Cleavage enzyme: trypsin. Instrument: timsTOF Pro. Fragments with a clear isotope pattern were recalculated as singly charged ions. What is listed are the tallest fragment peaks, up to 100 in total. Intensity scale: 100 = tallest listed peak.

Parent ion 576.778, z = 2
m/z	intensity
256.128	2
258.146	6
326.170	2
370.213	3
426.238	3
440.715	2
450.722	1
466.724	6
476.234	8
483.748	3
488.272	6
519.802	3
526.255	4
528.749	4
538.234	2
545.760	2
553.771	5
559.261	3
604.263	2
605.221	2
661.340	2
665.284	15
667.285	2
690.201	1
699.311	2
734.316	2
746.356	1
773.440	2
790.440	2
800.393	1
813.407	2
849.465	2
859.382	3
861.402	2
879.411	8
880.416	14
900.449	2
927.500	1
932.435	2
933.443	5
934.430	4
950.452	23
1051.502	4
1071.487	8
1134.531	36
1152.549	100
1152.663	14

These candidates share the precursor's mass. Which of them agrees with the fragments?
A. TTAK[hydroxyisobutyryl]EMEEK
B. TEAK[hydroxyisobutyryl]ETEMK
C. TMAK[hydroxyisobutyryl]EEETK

Best fit: A

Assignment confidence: fairly high
Assigned peaks: b3-H2O (256.128), y2-H2O (258.146), y7-H2O++ (466.724), b4 (488.272), y8++ (526.255), internal K[hydroxyisobutyryl]EME (604.263), y5 (665.284), b7-H2O (859.382), y6-H2O (861.402), y6 (879.411), y7-H2O (932.435), y7 (950.452), y8 (1051.502), precursor (1152.549)